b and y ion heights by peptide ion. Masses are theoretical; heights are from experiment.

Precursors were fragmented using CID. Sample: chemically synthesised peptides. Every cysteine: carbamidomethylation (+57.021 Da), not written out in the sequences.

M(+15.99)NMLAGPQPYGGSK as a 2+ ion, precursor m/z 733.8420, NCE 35
(262.086;110) b2
(291.166;10) y3
(348.188;70) y4
(393.126;280) b3
(506.210;170) b4
(511.251;10) y5
(577.247;290) b5
(603.303;30) y12²⁺
(608.304;310) y6
(634.269;90) b6
(833.415;280) y8
(859.380;160) b8
(890.437;999) y9
(961.474;669) y10
(1074.558;310) y11
(1119.496;80) b10
(1176.518;20) b11
(1205.598;80) y12
(1233.539;10) b12
(1319.641;20) y13
(1320.571;40) b13

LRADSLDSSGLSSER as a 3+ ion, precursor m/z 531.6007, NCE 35
(175.119;26) y1
(296.158;39) y5²⁺
(304.162;78) y2
(324.669;26) y6²⁺
(328.690;39) b6²⁺
(368.185;78) y7²⁺
(386.203;104) b7²⁺
(391.194;363) y3
(411.701;91) y8²⁺
(429.719;91) b8²⁺
(456.257;52) b4
(469.215;65) y9²⁺
(473.235;311) b9²⁺
(478.226;999) y4
(501.746;246) b10²⁺
(525.757;78) y10²⁺
(543.289;39) b5
(558.288;804) b11²⁺
(591.310;234) y5
(601.804;402) b12²⁺
(645.320;91) b13²⁺
(648.331;506) y6
(656.373;65) b6
(709.842;65) b14²⁺
(735.363;78) y7
(740.355;13) y14²⁺
(771.400;117) b7
(822.395;39) y8
(858.432;52) b8
(937.422;26) y9
(945.464;39) b9
(1002.485;78) b10

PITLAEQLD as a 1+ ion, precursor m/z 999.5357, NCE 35
(312.192;20) b3
(425.276;50) b4
(496.313;90) b5
(575.267;30) y5
(625.356;180) b6
(688.351;40) y6
(753.414;470) b7
(789.399;50) y7
(866.498;999) b8

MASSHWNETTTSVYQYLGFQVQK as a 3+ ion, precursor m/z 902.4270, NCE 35
(275.171;36) y2
(325.187;18) y5²⁺
(350.647;36) b6²⁺
(353.698;36) y6²⁺
(374.240;109) y3
(407.669;18) b7²⁺
(472.190;73) b8²⁺
(491.771;36) y8²⁺
(502.298;236) y4
(514.208;54) b5
(522.714;54) b9²⁺
(555.801;73) y9²⁺
(573.238;109) b10²⁺
(623.761;73) b11²⁺
(637.332;91) y10²⁺
(649.367;381) y5
(667.278;145) b12²⁺
(686.867;127) y11²⁺
(700.287;91) b6
(706.388;763) y6
(716.812;91) b13²⁺
(730.383;109) y12²⁺
(780.906;182) y13²⁺
(798.343;182) b14²⁺
(814.330;182) b7
(819.472;490) y7
(831.430;182) y14²⁺
(862.373;400) b15²⁺
(881.954;309) y15²⁺
(943.373;127) b8
(946.475;109) y16²⁺
(982.536;418) y8
(1000.446;454) b17²⁺
(1003.497;54) y17²⁺
(1028.957;164) b18²⁺
(1044.420;999) b9
(1096.537;91) y18²⁺
(1102.491;345) b19²⁺
(1110.594;164) y9
(1145.468;36) b10
(1165.066;109) y19²⁺
(1166.521;472) b20²⁺
(1208.582;127) y20²⁺
(1216.055;490) b21²⁺
(1246.516;91) b11
(1252.098;18) y21²⁺
(1273.658;218) y10
(1280.084;509) b22²⁺
(1287.617;54) y22²⁺
(1333.548;18) b12
(1372.726;36) y11
(1432.616;127) b13
(1560.806;18) y13

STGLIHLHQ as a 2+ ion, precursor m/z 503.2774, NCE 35
(147.076;100) y1
(189.087;90) b2
(246.108;130) b3
(267.643;30) y4²⁺
(284.135;300) y2
(324.185;60) y5²⁺
(359.193;260) b4
(380.727;100) y6²⁺
(397.219;280) y3
(409.238;999) y7²⁺
(430.243;220) b8²⁺
(459.761;220) y8²⁺
(472.277;180) b5
(534.278;829) y4
(609.336;220) b6
(647.362;759) y5
(722.420;160) b7
(760.446;70) y6
(817.468;390) y7
(859.478;549) b8

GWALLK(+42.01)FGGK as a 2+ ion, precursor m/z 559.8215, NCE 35
(204.134;100) y2
(244.108;450) b2
(261.156;160) y3
(315.145;559) b3
(346.211;10) y6²⁺
(402.753;30) y7²⁺
(408.224;569) y4
(428.229;340) b4
(438.271;120) y8²⁺
(486.769;20) b9²⁺
(531.311;180) y9²⁺
(541.313;549) b5
(578.330;919) y5
(691.414;999) y6
(711.419;500) b6
(804.498;729) y7
(858.487;220) b7
(875.535;809) y8
(915.509;230) b8
(972.530;110) b9

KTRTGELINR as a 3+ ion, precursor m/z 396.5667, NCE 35
(175.119;38) y1
(258.169;38) y4²⁺
(289.162;94) y2
(337.185;19) b6²⁺
(402.246;132) y3
(450.269;19) b8²⁺
(479.775;75) y8²⁺
(507.291;19) b9²⁺
(515.330;94) y4
(530.299;999) y9²⁺

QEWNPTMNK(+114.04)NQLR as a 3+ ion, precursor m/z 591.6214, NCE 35
(175.119;20) y1
(258.108;10) b2
(288.203;50) y2
(386.725;60) y5²⁺
(416.262;40) y3
(444.188;140) b3
(509.267;120) y7²⁺
(530.305;180) y4
(558.231;20) b4
(559.790;50) y8²⁺
(608.317;999) y9²⁺
(665.338;110) y10²⁺
(756.331;10) b6
(758.378;130) y11²⁺
(772.442;40) y5
(822.899;10) y12²⁺
(886.485;90) y6
(887.372;30) b7
(1001.415;10) b8
(1017.526;40) y7